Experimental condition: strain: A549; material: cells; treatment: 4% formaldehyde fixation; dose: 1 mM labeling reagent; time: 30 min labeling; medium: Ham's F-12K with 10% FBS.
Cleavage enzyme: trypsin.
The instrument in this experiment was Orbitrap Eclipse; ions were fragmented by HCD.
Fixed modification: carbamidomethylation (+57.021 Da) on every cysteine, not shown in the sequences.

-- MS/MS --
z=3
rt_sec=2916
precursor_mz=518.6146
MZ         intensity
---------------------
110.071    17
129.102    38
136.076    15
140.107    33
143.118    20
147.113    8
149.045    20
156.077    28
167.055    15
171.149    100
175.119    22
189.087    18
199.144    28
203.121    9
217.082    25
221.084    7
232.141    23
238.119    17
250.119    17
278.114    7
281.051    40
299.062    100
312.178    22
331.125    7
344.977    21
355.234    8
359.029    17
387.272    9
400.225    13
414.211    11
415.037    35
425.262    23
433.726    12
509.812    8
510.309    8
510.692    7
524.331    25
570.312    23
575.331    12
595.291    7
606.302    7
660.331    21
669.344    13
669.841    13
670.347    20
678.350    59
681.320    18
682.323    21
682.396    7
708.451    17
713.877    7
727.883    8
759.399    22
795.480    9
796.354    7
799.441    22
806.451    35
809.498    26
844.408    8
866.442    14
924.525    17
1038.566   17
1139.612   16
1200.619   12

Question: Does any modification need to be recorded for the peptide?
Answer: Yes, the peptide carries propionylation on K9.

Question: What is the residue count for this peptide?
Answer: Residues: 13.

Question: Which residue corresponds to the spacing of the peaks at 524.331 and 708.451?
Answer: Spacing 184.120 -> lysine (K) with propionylation, residue mass 184.121.

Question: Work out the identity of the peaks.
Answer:
156.077,y1
312.178,y2
425.262,y3
524.331,y4
708.451,y5
809.498,y6
924.525,y7
1038.566,y8
1139.612,y9
570.312,y9^2
678.350,y11^2
727.883,y12^2
199.144,b2
669.344,y11-H2O^2
669.841,y11-NH3^2
171.149,a2
331.125,internal TND
110.071,imm. H
670.347,y11-NH3^2 isotope

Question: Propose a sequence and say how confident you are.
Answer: VVSETNDTK(prop)VLRH (probable, 90%)